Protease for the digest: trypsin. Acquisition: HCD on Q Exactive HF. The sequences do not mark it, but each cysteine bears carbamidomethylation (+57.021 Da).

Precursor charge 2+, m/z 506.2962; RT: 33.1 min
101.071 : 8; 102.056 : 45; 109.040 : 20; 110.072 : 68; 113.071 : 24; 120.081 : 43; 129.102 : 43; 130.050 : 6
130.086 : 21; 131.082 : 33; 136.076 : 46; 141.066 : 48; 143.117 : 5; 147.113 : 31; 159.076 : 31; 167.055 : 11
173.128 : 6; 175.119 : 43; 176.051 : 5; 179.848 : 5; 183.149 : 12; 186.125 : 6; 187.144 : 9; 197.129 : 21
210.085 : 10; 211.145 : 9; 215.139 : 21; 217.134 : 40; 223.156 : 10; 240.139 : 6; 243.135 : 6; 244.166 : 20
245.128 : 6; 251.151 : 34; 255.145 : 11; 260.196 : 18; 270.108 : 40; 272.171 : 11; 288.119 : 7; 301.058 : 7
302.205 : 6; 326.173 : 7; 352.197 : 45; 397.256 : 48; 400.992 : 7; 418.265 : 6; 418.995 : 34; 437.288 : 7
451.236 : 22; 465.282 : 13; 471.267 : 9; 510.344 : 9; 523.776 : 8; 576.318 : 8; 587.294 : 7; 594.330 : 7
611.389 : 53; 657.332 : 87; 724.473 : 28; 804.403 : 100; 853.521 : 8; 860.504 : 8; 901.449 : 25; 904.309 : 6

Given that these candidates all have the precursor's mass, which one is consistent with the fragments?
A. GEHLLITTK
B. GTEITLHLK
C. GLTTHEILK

The answer is B, GTEITLHLK. Matched fragment ions of the b and y series: 1 for A, 9 for B and 2 for C.

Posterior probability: 99%
Annotation:
  110.072 imm. H
  611.389 y5+
  141.066 b2-H2O+
  397.256 y3+
  352.197 internal TLH
  102.056 imm. E
  129.102 y1-H2O+
  270.108 b3-H2O+
  131.082 a2+
  159.076 b2+
  147.113 y1+
  724.473 y6+
  130.086 y1-NH3+
  260.196 y2+
  465.282 internal ITLH
  510.344 y4+
  853.521 y7+
  288.119 b3+